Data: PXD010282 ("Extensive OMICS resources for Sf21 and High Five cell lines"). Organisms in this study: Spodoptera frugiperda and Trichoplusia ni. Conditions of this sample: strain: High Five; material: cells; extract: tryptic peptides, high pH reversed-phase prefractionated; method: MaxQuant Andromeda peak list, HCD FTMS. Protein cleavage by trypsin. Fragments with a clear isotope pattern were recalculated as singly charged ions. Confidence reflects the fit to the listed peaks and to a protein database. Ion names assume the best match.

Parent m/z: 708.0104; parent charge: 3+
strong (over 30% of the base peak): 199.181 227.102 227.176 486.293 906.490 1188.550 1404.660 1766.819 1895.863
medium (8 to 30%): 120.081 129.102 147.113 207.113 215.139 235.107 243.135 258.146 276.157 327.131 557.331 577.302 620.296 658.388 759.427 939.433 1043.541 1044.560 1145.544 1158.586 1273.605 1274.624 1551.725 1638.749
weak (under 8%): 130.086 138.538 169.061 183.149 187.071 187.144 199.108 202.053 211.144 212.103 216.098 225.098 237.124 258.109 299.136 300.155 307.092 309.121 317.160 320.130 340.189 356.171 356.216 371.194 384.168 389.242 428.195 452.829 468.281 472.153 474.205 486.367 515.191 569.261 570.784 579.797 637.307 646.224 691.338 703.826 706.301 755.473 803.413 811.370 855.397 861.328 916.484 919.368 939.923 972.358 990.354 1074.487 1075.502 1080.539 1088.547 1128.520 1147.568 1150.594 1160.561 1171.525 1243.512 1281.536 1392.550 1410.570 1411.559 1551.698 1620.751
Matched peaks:
147.113,y1 +K
276.157,y2 +E
389.242,y3 +L
486.293,y4 +P
557.331,y5 +A
658.388,y6 +T
759.427,y7 +T
906.490,y8 +F
1043.541,y9 +H
1158.586,y10 +N(deam)
579.797,y10^2
1273.605,y11 +D
637.307,y11^2
1404.660,y12 +M
1551.725,y13 +F
1638.749,y14 +S
855.397,y15^2 +A
1766.819,y16 +G
1895.863,y17 +E
227.176,b2 +LL
356.216,b3 +E
129.102,y1-H2O
130.086,y1-NH3
258.146,y2-H2O
468.281,y4-H2O
570.784,y10-H2O^2
1620.751,y14-H2O
811.370,y14-NH3^2
939.433,y17-H2O^2
939.923,y17-NH3^2
199.181,a2
169.061,internal EG-H2O
183.149,internal PL-CO
187.071,internal EG
207.113,internal SF-CO
211.144,internal PL
215.139,internal LE-CO
216.098,internal GAS
235.107,internal SF
243.135,internal LE
258.109,internal EGA
300.155,internal LEG
340.189,internal PLE
371.194,internal LEGA
515.191,internal DN(deam)HF
120.081,immonium F
Matches:
1) LLEGASFMDN(deam)HFTTAPLEK (prob. 0.99)
Calculated monoisotopic mass: 2121.0089 Da; Precursor mass error: +0.2 ppm; Intensity explained: 72%; Bonds covered: 17 of 18; Neutral mass: 2121.009 Da